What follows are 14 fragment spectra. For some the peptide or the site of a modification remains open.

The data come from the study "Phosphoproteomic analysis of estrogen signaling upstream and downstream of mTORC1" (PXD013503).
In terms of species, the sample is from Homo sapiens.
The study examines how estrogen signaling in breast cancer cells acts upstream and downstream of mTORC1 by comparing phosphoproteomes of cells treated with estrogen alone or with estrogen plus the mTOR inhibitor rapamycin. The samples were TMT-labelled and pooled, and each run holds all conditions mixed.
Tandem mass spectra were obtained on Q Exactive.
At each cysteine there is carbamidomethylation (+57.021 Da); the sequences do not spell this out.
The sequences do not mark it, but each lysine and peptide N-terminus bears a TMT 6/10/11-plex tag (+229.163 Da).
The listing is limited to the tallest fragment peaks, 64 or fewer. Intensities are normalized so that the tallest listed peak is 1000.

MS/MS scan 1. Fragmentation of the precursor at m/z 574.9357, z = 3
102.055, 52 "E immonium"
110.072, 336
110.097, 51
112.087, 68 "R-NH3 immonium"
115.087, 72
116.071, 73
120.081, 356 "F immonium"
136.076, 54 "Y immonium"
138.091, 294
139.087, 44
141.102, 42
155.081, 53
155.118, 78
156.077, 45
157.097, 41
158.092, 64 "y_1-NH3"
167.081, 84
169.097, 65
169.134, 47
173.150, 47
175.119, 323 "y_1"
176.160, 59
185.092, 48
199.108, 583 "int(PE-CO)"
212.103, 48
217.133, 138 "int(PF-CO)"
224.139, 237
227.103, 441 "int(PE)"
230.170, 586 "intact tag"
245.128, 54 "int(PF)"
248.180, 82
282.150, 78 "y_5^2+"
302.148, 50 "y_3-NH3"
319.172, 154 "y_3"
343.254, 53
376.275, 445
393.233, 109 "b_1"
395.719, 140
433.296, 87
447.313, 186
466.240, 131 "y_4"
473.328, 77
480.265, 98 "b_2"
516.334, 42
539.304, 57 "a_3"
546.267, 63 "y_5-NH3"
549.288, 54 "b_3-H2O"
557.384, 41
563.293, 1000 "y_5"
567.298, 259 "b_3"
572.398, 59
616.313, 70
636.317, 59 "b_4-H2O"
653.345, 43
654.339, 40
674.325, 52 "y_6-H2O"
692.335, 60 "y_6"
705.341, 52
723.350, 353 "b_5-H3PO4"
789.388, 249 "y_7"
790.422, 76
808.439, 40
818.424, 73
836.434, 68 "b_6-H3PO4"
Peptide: YSSSS[+79.9663]IPEPFGSR (55%); or YSSS[+79.9663]SIPEPFGSR (40%)
Observed mass: 1721.785 Da

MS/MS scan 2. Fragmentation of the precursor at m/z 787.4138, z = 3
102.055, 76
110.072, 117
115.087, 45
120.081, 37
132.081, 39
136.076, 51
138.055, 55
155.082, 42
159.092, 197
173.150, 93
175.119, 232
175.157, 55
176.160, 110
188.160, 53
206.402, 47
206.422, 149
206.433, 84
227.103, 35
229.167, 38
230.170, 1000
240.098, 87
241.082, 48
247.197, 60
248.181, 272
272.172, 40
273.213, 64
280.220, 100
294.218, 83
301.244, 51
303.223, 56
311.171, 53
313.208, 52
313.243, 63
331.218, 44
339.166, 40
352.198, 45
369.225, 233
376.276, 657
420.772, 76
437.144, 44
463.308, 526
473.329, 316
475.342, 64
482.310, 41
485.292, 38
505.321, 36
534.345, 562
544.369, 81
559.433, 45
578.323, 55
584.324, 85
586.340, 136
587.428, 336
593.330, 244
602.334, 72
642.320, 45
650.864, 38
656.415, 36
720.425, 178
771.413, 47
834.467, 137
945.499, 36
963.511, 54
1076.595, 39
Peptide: unknown
Observed mass: 2359.220 Da

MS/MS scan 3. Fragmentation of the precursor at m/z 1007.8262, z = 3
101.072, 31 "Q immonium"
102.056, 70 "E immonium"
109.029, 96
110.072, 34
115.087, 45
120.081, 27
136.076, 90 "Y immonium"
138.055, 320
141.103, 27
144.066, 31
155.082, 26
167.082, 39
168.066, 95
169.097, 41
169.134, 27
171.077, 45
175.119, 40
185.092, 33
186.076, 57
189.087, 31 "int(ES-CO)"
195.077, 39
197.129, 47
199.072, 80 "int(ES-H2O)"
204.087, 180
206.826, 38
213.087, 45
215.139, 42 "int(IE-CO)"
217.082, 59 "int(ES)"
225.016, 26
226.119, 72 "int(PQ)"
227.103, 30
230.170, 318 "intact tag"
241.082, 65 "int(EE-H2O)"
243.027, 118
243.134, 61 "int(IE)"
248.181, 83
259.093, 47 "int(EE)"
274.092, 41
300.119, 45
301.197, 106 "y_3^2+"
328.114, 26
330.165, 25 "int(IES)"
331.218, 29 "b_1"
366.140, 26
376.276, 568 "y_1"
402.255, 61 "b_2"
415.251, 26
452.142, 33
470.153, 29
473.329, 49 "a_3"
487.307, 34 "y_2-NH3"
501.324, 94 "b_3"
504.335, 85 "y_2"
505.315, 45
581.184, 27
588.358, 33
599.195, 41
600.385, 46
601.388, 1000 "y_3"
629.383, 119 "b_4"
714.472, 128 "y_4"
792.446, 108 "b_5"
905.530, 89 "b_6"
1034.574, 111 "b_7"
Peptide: TAVQYIESSDSEEIETS[+79.9663]ELPQK (30%); or TAVQYIESSDSEEIET[+79.9663]SELPQK (25%); or TAVQYIES[+79.9663]SDSEEIETSELPQK (15%); or TAVQYIESS[+79.9663]DSEEIETSELPQK (15%)
Observed mass: 3020.457 Da

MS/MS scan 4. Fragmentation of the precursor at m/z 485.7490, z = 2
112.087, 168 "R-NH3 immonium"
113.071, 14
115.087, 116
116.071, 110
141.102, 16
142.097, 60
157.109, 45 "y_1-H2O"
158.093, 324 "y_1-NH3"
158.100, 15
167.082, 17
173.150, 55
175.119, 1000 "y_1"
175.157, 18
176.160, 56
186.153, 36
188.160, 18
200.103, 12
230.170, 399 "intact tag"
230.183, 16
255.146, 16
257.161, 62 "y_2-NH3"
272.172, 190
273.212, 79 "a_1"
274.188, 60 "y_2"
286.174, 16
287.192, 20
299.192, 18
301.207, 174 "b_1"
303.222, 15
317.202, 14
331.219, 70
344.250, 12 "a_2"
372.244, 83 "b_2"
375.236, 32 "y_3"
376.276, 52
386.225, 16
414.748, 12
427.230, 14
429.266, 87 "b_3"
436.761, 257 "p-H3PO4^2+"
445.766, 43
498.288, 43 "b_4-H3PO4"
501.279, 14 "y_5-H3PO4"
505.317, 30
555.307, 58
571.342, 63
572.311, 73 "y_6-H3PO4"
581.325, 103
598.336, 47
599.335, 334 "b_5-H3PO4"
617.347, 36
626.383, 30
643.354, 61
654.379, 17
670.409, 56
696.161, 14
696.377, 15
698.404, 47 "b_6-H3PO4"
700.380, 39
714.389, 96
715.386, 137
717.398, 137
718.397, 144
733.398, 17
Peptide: AAGS[+79.9663]TVR (95%)
Mods: phosphorylation on S4 | Calculated mass: 969.4848 Da | Precursor error: -1.3 ppm | Observed mass: 969.483 Da | Residues whose order the peaks leave open: none

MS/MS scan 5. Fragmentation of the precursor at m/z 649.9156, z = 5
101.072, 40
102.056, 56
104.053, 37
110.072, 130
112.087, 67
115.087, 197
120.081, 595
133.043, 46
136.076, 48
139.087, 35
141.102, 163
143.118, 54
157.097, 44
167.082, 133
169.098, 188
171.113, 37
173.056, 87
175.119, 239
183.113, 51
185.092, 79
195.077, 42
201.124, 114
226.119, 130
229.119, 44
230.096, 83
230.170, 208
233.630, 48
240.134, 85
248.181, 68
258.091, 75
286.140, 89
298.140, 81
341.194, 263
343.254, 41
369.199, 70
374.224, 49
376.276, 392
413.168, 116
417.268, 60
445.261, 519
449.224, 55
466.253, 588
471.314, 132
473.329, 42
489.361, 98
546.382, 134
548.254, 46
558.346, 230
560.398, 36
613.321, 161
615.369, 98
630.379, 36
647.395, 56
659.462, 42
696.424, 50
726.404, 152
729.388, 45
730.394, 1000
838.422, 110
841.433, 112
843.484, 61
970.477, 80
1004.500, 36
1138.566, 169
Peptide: unidentified
Observed mass: 3244.542 Da

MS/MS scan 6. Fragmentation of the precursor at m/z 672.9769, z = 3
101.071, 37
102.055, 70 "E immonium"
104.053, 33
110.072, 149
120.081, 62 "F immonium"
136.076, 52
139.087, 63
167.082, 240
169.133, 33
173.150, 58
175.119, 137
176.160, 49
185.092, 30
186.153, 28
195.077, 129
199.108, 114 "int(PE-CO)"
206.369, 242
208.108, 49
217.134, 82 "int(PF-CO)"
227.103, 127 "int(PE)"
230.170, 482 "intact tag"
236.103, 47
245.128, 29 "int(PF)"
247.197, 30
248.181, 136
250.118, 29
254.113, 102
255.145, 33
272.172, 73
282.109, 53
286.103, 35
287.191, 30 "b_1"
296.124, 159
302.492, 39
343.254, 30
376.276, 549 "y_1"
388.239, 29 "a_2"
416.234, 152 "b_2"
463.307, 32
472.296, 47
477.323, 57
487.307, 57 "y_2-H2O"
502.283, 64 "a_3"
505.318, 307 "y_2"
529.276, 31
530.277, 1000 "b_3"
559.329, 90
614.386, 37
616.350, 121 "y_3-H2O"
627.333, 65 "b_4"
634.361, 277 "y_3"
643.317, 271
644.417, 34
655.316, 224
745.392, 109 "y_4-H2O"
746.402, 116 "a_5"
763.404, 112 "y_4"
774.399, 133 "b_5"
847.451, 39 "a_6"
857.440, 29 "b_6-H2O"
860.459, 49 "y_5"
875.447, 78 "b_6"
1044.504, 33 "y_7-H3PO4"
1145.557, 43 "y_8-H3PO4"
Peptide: GENPFTDS[+79.9663]PEEEK (99%)
Mods: phosphorylation on S8 | Calculated mass: 2015.9131 Da | Precursor error: -2.1 ppm | Observed mass: 2015.909 Da | Residues whose order the peaks leave open: D7-S8

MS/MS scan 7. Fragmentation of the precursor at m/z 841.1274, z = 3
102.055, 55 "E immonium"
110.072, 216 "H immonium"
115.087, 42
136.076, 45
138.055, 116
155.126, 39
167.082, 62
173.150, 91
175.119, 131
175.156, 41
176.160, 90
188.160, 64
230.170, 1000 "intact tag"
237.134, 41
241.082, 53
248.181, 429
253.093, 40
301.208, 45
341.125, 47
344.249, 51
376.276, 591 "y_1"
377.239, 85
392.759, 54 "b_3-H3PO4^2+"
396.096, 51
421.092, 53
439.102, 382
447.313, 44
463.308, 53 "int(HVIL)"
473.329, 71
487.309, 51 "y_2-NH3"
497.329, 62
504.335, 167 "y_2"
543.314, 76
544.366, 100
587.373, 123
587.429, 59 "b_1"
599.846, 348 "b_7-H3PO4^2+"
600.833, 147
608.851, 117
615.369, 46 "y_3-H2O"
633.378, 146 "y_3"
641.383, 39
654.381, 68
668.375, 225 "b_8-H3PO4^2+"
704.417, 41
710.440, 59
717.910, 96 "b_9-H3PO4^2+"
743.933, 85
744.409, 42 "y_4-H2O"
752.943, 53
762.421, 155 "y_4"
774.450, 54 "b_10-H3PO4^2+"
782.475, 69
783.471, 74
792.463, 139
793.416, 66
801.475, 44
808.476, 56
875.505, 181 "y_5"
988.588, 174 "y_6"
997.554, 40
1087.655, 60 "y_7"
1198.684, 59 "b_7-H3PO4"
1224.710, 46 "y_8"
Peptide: KQS[+79.9663]LGEDHVILEEQK as its M+1 isotope (99%)
Mods: phosphorylation on S3 | Calculated mass: 2519.3605 Da | Observed mass: 2520.360 Da (M+1 peak) | Residues whose order the peaks leave open: Q2-D7

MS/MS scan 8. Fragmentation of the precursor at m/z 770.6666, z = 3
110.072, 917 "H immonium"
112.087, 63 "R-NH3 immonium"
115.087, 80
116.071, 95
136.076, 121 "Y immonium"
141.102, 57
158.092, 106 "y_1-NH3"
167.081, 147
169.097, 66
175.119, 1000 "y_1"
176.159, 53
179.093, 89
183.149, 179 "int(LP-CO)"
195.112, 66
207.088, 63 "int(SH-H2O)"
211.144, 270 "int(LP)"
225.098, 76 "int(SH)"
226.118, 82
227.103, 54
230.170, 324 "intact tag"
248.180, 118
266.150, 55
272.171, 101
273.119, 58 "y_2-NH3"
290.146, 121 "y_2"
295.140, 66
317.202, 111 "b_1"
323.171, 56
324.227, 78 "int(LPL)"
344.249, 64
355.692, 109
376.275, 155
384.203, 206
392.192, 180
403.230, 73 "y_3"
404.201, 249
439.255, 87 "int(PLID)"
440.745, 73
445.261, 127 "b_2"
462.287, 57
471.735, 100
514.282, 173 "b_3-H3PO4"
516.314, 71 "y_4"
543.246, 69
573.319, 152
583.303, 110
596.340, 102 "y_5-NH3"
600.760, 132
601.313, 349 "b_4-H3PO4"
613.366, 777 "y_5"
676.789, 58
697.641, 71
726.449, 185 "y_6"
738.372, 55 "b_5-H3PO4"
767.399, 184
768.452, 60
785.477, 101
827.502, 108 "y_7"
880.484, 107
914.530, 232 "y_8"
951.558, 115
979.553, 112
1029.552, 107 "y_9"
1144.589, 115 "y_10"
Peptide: SQS[+79.9663]SHS[+79.9663]YDDSTLPLIDR (60%); or SQSS[+79.9663]HS[+79.9663]YDDSTLPLIDR (20%); or SQS[+79.9663]SHSY[+79.9663]DDSTLPLIDR (10%)
Observed mass: 2308.978 Da

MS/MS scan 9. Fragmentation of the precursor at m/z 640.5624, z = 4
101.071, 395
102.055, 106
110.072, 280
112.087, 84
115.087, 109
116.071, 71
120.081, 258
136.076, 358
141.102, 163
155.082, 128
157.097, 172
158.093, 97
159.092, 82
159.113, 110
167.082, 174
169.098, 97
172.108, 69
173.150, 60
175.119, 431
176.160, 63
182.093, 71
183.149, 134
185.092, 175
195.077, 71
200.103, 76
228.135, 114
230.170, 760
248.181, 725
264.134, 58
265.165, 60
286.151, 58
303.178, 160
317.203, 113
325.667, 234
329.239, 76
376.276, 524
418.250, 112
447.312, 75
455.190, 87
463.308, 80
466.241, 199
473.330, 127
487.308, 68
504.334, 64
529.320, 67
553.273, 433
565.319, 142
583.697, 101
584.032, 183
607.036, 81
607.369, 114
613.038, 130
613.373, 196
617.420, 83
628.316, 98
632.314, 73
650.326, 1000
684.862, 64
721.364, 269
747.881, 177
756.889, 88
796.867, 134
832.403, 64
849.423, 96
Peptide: unknown
Observed mass: 2558.220 Da

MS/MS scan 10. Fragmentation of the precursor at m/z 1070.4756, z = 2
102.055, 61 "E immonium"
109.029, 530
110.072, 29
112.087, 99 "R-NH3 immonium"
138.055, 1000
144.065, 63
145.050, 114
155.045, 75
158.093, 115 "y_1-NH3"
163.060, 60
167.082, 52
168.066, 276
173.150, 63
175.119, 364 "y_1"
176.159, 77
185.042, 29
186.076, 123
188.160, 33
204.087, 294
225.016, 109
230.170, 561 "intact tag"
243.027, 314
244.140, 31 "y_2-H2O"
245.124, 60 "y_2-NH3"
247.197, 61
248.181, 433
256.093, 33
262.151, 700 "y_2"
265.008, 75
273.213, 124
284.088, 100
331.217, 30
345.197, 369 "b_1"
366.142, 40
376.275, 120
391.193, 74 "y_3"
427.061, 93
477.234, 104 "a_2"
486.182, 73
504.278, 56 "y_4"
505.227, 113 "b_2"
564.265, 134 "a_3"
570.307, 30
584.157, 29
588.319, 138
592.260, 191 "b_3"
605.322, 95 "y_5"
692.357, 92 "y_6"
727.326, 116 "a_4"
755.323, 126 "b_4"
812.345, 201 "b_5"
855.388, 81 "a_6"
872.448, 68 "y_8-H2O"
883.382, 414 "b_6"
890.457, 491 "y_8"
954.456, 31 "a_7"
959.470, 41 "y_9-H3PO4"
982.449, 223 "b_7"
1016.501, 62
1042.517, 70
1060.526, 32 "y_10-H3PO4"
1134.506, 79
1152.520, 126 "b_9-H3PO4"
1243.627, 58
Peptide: DCSYGAVTS[+79.9663]PTSTLESR (95%)
Mods: phosphorylation on S9 | Calculated mass: 2138.9394 Da | Precursor error: -1.3 ppm | Observed mass: 2138.937 Da | Residues whose order the peaks leave open: T8-S9, P10-T11

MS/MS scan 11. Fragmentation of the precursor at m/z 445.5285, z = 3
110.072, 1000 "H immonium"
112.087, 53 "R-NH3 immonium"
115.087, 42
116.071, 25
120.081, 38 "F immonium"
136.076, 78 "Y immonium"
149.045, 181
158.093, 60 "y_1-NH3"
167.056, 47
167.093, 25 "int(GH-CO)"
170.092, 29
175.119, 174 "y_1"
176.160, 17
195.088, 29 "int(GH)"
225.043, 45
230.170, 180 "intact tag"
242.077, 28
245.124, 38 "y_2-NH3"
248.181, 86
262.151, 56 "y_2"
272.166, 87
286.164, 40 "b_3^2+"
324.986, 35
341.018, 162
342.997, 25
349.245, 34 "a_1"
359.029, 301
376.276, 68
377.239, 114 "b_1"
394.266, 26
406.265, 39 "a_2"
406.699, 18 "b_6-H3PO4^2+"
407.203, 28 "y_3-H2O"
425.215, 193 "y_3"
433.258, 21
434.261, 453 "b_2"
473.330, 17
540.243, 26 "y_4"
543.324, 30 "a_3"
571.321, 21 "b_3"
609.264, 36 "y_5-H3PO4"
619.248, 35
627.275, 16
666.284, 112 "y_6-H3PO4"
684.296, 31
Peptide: FGHGS[+79.9663]DYSR (99%)
Mods: phosphorylation on S5 | Calculated mass: 1333.5655 Da | Precursor error: -1.4 ppm | Observed mass: 1333.564 Da | Residues whose order the peaks leave open: G4-S5

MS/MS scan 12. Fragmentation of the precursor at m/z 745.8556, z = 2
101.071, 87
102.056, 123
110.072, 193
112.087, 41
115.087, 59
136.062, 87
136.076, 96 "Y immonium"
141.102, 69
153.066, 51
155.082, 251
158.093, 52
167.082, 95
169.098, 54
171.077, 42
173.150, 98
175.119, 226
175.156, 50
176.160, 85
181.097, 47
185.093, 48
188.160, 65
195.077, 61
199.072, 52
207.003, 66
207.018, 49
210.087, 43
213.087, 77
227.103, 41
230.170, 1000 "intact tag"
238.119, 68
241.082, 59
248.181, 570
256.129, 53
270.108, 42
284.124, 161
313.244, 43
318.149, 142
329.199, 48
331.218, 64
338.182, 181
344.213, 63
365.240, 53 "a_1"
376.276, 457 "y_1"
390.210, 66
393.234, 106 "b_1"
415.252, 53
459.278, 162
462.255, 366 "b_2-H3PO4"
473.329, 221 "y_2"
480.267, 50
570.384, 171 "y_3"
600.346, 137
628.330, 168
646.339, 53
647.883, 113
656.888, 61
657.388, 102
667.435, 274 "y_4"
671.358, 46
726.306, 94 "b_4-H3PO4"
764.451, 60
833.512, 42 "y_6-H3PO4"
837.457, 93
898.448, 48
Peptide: YS[+79.9663]PS[+79.9663]PPPK (99%)
Mods: phosphorylation on S2 and phosphorylation on S4 | Calculated mass: 1489.7025 Da | Precursor error: -3.9 ppm | Observed mass: 1489.697 Da | Residues whose order the peaks leave open: S2-S4

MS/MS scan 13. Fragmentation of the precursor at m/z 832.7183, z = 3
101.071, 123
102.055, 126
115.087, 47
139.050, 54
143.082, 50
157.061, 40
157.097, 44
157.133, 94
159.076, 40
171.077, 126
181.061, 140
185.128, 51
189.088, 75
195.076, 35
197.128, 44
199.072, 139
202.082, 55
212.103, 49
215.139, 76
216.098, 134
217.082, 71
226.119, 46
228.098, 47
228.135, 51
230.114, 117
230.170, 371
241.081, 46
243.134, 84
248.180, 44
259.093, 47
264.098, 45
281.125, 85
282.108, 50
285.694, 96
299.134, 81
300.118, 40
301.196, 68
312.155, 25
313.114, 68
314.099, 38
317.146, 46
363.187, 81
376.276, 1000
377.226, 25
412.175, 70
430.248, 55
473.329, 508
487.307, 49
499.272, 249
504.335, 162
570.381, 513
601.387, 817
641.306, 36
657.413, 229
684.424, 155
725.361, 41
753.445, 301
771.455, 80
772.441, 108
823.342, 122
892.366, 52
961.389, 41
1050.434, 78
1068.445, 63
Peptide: no confident match
Observed mass: 2495.133 Da

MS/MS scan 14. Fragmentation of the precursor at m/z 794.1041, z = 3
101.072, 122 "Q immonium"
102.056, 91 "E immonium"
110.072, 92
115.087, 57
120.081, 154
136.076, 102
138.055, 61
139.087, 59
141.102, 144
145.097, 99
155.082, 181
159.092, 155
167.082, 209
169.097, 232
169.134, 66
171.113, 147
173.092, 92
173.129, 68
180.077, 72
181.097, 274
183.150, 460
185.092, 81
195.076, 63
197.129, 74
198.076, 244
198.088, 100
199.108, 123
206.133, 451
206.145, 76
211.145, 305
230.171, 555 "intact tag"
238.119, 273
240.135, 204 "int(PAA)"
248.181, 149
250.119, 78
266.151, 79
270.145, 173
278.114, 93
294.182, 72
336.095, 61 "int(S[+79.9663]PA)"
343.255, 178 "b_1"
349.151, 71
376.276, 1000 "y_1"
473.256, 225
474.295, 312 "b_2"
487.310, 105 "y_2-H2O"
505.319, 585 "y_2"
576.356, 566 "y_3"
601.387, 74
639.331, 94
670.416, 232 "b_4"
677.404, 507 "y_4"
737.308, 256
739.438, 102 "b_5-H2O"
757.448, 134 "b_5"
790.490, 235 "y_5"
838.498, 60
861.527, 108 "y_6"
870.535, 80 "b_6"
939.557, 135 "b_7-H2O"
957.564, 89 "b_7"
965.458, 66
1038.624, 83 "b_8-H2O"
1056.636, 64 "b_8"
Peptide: LMPVSLSVQS[+79.9663]PAALTAEK (98%)
Mods: phosphorylation on S10 | Calculated mass: 2379.2890 Da | Precursor error: +0.6 ppm | Observed mass: 2379.290 Da | Residues whose order the peaks leave open: P3-V4, Q9-A12